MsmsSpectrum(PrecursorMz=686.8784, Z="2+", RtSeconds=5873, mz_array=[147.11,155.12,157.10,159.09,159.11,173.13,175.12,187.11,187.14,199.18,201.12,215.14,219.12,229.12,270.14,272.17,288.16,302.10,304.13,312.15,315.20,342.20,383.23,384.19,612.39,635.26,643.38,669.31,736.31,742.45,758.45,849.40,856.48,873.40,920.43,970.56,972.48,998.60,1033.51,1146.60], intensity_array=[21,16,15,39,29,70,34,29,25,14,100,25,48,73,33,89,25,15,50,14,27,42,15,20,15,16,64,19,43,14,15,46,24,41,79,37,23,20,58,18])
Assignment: unidentified

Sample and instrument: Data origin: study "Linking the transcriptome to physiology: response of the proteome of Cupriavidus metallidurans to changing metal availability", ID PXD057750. Sample source (organism): Cupriavidus metallidurans CH34. The sample: medium: Tris-buffered mineral salt medium with sodium gluconate. Proteins were cut into peptides with trypsin. The instrument was Orbitrap Exploris 480, and the fragmentation method was HCD.